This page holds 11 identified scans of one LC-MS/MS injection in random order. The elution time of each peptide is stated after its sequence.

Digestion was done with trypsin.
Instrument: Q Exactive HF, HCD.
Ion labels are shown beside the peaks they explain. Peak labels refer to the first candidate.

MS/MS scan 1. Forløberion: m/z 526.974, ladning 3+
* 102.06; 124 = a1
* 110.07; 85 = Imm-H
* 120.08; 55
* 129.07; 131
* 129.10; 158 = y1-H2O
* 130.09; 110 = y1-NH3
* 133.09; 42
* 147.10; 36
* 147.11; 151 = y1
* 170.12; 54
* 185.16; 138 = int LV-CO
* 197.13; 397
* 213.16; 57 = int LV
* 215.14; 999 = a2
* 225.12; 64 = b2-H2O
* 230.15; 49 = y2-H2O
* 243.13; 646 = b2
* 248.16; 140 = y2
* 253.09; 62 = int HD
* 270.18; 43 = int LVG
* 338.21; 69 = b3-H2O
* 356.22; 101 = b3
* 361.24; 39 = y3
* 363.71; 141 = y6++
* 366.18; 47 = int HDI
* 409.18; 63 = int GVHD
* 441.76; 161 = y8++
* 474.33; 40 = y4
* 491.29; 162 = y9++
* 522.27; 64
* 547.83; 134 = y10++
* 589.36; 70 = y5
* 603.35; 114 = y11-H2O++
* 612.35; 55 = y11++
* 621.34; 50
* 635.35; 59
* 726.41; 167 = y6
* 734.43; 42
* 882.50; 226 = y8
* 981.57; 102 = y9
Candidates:
* EILELVGVHDILTK (99%)
Elution time: 49.0 minutes

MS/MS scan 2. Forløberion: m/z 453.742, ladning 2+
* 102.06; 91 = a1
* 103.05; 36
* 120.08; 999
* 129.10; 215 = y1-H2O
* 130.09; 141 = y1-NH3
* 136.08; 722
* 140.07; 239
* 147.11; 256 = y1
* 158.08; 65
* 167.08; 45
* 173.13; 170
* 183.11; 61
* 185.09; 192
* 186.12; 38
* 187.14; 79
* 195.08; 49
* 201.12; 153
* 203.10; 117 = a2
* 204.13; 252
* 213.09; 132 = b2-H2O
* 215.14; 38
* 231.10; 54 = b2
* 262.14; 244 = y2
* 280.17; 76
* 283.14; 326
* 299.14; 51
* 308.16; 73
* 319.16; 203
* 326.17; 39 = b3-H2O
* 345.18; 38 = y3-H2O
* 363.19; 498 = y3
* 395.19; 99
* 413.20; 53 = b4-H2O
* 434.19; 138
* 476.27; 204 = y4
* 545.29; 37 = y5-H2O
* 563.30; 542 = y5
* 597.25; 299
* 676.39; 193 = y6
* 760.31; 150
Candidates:
* ETLSITDK (99%)
Elution time: 19.8 minutes

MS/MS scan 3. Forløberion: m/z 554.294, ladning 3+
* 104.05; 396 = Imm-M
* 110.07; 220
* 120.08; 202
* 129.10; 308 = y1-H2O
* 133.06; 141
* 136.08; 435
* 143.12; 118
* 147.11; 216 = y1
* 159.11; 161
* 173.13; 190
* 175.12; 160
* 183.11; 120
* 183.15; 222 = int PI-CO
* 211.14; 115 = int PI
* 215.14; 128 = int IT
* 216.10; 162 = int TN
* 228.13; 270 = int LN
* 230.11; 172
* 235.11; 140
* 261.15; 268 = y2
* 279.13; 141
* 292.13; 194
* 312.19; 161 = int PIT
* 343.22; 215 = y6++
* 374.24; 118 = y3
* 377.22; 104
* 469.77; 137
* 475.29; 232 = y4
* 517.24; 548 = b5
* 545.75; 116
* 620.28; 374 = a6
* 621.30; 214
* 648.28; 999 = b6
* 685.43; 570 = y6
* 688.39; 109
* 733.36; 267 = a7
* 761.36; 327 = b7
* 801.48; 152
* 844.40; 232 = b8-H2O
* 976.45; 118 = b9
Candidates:
* RSESGMITNPITLNK (99%)
Elution time: 29.5 minutes

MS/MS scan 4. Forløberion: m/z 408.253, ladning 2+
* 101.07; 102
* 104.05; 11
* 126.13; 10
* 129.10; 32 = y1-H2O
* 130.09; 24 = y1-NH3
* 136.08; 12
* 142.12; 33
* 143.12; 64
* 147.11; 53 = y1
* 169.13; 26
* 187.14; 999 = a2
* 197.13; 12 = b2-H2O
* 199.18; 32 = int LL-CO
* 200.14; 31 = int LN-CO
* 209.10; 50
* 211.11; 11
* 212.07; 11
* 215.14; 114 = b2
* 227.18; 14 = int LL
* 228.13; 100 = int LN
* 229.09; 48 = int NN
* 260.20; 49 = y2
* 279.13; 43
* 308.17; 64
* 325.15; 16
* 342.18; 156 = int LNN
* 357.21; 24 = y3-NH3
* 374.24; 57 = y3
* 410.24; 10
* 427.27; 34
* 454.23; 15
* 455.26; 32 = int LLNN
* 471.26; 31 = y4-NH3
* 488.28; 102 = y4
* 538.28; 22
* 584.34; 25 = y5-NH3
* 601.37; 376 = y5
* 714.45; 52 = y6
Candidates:
* TLLNNLK (99%)
Elution time: 26.4 minutes

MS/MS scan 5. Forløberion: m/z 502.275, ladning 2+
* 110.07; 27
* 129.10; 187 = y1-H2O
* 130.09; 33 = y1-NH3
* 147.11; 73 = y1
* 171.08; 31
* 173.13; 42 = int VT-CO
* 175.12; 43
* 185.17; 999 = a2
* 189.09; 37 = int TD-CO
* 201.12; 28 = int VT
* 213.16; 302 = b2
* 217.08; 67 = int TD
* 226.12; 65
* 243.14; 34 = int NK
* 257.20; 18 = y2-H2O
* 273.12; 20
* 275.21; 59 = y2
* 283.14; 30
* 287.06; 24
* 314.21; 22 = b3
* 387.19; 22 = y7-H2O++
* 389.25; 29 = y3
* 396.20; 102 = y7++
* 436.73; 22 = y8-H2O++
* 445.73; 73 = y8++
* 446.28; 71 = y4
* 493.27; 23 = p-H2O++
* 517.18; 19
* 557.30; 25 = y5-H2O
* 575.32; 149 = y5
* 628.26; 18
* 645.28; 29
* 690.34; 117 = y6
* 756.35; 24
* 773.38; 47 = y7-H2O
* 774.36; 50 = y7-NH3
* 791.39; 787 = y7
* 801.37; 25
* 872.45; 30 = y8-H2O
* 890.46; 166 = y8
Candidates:
* IVTDEGNKK (99%)
Elution time: 7.9 minutes

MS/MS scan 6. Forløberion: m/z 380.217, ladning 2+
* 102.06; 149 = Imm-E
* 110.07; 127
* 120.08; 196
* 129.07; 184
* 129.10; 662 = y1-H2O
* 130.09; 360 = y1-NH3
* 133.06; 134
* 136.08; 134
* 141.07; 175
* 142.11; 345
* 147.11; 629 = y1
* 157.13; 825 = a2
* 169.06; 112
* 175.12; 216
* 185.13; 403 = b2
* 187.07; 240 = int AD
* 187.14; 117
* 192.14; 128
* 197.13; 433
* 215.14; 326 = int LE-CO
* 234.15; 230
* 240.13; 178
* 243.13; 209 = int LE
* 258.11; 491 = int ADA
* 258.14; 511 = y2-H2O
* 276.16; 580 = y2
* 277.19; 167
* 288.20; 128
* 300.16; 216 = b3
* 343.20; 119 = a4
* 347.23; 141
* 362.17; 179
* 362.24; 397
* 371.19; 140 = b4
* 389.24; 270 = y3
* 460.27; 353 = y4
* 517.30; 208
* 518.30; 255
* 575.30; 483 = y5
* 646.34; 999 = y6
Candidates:
* IADALEK (99%)
Elution time: 14.3 minutes

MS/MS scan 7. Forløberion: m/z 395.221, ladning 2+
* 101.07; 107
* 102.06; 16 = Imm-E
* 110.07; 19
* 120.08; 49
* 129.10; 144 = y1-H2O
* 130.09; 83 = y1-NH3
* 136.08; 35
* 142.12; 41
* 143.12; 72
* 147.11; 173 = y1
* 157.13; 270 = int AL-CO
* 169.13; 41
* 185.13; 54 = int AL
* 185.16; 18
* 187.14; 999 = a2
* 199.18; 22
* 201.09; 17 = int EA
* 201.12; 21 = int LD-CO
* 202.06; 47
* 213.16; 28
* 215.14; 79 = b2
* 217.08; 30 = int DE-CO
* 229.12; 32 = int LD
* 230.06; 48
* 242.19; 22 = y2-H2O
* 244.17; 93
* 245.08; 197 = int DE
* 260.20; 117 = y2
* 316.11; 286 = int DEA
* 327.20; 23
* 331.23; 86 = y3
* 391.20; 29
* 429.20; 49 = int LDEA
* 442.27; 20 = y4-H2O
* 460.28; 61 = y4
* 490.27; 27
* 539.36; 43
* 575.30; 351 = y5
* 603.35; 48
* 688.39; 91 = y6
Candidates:
* TLDEALK (90%)
* TLDEAIK (10%)
The sequence fits with Ile and with Leu.
Elution time: 17.9 minutes

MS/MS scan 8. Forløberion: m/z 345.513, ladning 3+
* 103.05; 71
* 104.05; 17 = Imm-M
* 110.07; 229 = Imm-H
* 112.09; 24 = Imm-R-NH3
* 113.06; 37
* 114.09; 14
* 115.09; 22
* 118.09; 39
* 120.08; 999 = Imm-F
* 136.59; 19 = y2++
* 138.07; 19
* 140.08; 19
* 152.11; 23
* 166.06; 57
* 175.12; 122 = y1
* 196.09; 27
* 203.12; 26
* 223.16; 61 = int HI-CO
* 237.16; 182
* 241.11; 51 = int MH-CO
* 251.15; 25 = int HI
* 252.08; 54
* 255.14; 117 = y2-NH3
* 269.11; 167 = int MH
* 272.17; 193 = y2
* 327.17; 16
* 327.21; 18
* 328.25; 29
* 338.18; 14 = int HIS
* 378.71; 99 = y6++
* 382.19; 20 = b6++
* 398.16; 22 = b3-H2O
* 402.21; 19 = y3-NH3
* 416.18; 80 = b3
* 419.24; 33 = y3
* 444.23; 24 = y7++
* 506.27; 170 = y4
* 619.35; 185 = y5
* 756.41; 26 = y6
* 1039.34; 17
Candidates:
* FMHISFPR (99%)
Elution time: 36.5 minutes

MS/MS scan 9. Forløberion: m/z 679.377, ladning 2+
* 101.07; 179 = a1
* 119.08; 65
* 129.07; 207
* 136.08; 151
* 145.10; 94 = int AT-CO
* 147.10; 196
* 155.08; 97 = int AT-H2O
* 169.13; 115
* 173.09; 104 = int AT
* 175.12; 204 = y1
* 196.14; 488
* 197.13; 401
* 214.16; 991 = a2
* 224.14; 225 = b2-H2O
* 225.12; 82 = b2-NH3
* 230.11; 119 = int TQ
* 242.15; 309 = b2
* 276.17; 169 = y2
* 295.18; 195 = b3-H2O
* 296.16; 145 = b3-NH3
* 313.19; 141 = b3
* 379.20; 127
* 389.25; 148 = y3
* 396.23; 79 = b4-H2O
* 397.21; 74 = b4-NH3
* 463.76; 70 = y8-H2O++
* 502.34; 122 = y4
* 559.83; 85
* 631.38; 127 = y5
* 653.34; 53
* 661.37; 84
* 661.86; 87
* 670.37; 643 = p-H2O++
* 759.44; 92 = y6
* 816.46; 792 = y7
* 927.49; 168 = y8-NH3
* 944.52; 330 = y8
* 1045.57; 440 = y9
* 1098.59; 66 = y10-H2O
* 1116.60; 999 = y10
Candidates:
* QIATQGQELLTR (99%)
Elution time: 27.6 minutes

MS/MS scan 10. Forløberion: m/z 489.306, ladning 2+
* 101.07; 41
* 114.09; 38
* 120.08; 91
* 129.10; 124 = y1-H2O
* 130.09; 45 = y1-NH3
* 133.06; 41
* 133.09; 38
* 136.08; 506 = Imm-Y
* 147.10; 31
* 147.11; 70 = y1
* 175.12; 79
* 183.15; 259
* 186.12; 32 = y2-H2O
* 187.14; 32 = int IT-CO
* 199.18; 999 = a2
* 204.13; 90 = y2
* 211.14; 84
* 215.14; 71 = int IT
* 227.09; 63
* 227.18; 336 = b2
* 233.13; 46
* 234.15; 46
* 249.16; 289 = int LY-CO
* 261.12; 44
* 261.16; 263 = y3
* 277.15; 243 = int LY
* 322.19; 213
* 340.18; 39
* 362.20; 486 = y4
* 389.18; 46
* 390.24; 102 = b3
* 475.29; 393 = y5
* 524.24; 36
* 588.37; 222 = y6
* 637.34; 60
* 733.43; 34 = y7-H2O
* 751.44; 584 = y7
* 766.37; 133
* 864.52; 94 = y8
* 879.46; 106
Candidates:
* LLYIITGGK (99%)
Elution time: 38.4 minutes

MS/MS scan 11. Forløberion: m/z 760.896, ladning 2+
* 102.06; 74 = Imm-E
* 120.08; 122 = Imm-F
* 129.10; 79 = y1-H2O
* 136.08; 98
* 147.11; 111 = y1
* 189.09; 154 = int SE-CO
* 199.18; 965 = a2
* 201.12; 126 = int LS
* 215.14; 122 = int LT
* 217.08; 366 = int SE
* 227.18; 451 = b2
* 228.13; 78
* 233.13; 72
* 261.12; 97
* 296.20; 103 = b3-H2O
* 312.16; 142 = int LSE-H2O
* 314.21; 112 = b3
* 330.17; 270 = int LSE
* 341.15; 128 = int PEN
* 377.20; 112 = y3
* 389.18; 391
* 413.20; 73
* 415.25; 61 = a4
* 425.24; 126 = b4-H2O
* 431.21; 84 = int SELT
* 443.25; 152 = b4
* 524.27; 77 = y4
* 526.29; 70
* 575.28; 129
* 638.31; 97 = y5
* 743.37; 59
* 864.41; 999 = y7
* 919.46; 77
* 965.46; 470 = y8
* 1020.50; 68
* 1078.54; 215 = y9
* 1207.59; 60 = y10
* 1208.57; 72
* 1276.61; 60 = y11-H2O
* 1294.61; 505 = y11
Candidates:
* LLSELTPENFTEK (99%)
Elution time: 41.2 minutes